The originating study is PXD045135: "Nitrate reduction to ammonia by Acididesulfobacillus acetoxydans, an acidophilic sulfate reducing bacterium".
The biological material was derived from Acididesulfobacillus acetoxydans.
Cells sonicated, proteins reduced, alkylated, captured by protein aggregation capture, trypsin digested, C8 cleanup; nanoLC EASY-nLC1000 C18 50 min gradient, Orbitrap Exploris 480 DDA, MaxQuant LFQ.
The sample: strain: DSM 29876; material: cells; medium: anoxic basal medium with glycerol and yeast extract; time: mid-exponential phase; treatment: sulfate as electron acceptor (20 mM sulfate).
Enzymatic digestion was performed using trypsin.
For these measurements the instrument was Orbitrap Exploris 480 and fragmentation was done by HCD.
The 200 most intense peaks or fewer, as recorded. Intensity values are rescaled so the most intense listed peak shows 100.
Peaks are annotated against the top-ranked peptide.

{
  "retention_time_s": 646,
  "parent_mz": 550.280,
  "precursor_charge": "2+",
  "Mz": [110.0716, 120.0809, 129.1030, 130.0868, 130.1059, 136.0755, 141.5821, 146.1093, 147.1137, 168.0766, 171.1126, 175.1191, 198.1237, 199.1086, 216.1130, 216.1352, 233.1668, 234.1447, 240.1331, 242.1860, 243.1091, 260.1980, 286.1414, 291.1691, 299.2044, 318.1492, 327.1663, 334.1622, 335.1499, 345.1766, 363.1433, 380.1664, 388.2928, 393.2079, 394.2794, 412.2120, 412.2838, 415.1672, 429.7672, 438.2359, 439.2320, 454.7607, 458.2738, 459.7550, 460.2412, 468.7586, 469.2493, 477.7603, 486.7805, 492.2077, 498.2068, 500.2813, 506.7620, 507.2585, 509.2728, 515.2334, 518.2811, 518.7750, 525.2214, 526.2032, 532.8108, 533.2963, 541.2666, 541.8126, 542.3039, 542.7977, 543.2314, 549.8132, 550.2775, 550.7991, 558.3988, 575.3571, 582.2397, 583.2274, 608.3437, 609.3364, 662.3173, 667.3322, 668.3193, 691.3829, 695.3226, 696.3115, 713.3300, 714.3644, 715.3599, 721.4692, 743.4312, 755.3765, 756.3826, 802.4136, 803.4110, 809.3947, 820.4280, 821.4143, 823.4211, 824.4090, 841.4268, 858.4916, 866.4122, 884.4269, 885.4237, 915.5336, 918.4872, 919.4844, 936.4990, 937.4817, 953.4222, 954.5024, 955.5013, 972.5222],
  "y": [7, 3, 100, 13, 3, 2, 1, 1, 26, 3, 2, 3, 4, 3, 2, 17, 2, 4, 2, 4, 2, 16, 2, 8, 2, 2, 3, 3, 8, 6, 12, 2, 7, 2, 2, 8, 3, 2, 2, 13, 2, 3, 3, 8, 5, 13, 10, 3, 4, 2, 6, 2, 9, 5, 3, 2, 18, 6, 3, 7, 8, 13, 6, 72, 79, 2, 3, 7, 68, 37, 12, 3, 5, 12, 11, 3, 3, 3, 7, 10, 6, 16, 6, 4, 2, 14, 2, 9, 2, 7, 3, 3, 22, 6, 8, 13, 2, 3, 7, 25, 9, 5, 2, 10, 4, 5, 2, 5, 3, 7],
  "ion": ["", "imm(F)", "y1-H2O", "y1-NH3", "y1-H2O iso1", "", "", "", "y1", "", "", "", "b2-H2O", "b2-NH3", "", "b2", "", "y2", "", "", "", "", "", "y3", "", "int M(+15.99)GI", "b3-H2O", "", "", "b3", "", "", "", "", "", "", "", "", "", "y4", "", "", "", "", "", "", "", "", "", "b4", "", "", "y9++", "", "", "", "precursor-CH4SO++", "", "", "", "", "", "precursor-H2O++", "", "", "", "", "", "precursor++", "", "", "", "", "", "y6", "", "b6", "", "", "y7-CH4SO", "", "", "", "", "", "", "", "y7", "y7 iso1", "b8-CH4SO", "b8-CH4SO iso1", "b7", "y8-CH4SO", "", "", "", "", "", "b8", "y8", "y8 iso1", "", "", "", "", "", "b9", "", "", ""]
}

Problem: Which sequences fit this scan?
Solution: SKEM(+15.99)GIFGSK (confidence 99%)
Likely interfering peptide: QGGHYGIKLK, charge 2, m/z 550.82; its peaks: 243.1091 = b3 | 260.1980 = y2 | 380.1664 = b4 | 388.2928 = y3 | 543.2314 = b5 | 558.3988 = y5